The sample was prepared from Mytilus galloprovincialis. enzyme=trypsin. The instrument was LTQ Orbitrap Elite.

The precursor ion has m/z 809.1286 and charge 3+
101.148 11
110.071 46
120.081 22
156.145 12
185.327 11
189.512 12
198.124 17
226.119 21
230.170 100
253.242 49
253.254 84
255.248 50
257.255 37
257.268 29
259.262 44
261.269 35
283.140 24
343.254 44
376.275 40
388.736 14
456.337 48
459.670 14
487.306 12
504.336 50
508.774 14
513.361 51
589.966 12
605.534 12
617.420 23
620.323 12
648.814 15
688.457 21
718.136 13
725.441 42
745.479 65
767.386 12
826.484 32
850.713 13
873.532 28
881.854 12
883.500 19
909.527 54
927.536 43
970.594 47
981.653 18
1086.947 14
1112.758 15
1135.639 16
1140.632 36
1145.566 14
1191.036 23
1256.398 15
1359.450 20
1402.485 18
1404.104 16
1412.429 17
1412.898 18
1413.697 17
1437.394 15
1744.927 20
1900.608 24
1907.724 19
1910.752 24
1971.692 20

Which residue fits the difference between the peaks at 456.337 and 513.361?
Peak-to-peak difference 57.024; matches glycine (G), residue mass 57.021.

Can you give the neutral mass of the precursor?
2424.364 Da, where the mass equals 3 times (m/z − 1.00728).

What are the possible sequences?
(+229.16)-LLGPDTTVNLSDPQGALQK(+229.16) (confidence 99%)

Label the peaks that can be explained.
376.28 is y1; 504.34 is y2; 617.42 is y3; 688.46 is y4; 745.48 is y5; 873.53 is y6; 970.59 is y7; 343.25 is b1; 456.34 is b2; 513.36 is b3; 725.44 is b5; 826.48 is b6; 927.54 is b7; 487.31 is y2-NH3; 909.53 is b7-H2O; 283.14 is internal-PQG; 230.17 is cleaved tag

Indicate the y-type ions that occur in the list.
y1, y2, y3, y4, y5, y6 and y7.

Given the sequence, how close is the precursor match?
The expected m/z is 809.1283, making the error +0.4 ppm.

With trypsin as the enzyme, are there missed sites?
There are none.

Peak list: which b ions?
b1, b2, b3, b5, b6 and b7.